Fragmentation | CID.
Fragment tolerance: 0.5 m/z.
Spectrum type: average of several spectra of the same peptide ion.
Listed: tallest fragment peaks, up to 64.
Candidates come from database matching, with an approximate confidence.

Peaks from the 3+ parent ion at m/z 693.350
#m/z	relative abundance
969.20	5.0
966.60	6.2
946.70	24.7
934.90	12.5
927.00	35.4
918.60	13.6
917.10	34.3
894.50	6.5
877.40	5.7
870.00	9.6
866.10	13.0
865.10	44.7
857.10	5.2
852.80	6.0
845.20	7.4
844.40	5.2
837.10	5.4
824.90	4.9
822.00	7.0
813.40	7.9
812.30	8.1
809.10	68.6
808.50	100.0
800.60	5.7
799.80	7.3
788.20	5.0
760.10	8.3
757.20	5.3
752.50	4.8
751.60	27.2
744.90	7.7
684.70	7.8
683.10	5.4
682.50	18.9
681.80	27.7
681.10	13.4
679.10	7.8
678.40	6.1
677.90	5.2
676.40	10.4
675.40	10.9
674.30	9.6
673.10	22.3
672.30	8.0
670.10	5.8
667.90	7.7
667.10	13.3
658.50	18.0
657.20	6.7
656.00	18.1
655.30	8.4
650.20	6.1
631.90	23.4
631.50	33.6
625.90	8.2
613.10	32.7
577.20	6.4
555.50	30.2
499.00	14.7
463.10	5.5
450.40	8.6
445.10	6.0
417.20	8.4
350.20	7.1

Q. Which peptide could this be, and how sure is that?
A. ADYLNNYDLPHLQNFIK 0.99

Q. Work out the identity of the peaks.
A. 350.20 is b3 | 450.40 is y7^2 | 463.10 is b4 | 499.00 is y8^2 | 555.50 is y9^2 | 613.10 is y10^2 | 631.50 is y15^3 or y5-18 | 751.60 is y12^2 | 808.50 is y13^2 | 865.10 is y14^2 | 946.70 is y15^2 | 966.60 is b16^2

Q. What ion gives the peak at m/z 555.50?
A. m/z 555.50, ion y9^2, the last 9 residues (LPHLQNFIK), charge 2+.

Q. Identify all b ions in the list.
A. b3, b4 and b16.

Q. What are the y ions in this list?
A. y7, y8, y9, y10, y12, y13, y14 and y15.